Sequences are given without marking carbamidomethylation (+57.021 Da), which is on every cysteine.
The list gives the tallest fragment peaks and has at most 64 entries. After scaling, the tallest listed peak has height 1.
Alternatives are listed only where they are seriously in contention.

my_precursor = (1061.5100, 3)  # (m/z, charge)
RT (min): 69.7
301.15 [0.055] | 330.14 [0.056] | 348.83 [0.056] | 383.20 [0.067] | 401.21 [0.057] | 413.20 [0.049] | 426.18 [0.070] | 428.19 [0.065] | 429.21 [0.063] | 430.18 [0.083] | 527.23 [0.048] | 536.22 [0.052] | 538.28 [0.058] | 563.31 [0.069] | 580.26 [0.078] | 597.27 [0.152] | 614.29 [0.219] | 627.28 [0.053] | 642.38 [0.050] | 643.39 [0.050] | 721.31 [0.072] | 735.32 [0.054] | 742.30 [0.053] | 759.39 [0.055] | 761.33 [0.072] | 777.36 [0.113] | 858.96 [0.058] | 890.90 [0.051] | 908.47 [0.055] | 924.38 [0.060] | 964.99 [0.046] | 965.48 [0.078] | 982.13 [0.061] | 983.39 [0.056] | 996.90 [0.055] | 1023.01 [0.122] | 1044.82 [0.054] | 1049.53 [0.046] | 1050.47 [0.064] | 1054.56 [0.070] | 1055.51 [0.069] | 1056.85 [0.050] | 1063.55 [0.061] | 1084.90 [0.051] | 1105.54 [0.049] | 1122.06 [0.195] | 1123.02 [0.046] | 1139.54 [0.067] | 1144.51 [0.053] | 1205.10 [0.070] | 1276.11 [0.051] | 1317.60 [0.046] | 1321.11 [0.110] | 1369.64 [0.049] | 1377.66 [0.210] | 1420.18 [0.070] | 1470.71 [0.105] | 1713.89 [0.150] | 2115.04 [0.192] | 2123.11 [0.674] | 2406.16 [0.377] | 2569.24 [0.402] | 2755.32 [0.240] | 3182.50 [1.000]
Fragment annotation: 1054.56 = y9, 563.31 = y10^2, 759.39 = y14^2, 1713.89 = y16, 964.99 = y18^2, 2115.04 = y20, 1122.06 = y21^2, 2406.16 = y22, 2569.24 = y23, 1377.66 = y25^2, 1470.71 = y27^2, 330.14 = b4, 429.21 = b5, 614.29 = b7, 777.36 = b8, 383.20 = y6-H2O^2, 1049.53 = y20-NH3^2, 1276.11 = y23-H2O^2, 597.27 = b7-NH3, 1050.47 = b10-H2O, 1055.51 = prec-H2O^3, 3182.50 = prec, 301.15 = int. SVN
Proposed peptide: GNASVNAYYQADNTPVAGYTAATVYMDKVK
Match confidence: good, 90%
Mods: none | Chemical formula: C140H212N36O47S | Bond coverage: 12 of 29 | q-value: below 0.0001 | Source protein: TonB-dependent Receptor Plug Domain (SAMN05444388_10978, A0A1M5S0F2) | Organism: Flavobacterium johnsoniae | Neutral mass: 3181.508 Da | Order taken from the database: G1-A3, N6-A7, A11-D12, N13-T14, P15-V16, A17-T20, A22-K30

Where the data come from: The sample is from Flavobacterium johnsoniae. Conditions of this sample: medium: CYE medium. enzyme=trypsin. For these measurements the instrument was timsTOF Pro.